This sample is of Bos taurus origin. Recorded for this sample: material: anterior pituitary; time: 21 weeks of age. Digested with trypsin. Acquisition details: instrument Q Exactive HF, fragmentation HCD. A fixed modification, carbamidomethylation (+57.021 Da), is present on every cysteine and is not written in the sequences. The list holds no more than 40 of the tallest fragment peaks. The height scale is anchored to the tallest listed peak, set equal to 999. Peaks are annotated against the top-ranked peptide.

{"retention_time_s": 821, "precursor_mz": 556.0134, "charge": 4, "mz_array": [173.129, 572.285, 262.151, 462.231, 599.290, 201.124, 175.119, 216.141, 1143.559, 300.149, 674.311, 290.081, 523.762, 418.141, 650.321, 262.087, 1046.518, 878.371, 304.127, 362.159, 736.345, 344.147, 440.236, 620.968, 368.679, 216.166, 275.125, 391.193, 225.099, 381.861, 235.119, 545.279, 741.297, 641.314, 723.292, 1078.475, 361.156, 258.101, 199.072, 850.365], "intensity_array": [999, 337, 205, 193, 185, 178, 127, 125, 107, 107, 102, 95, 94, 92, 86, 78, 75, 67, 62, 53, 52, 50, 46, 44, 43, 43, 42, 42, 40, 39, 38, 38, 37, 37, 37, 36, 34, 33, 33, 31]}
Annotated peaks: 175.12 y1 +R, 262.15 y2 +S, 391.19 y3 +E, 462.23 y4 +A, 599.29 y5 +H, 300.15 y5^2, 736.35 y6 +H, 368.68 y6^2, 1046.52 y10, 523.76 y10^2, 1143.56 y11 +P, 572.29 y11^2, 381.86 y11^3, 620.97 y17^3, 674.31 y18^3 +C, 201.12 b2 +SL, 361.16 b3 +C, 1078.48 b9, 173.13 a2, 225.10 int SH, 235.12 int HP, 262.09 int CE-28, 275.13 int HH, 290.08 int CE, 344.15 int SHH-18, 362.16 int SHH, 418.14 int CEQ
Suggested sequence: SLCEQVSHHPPAAAHHAESR
Estimated confidence: 0.99
Modified residues: only the fixed ones
Formula: C92H141N33O30S
Theoretical neutral mass: 2220.0243 Da
Precursor error: +0.1 ppm
Share of listed intensity explained: 84%
Cleavages seen: 10 of 19
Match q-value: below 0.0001
Source protein: Oxysterol-binding protein (OSBP, E1BPW1)
Measured neutral mass: 2220.024 Da
Order not shown by the fragments: S1-L2, E4-H9, P11-A14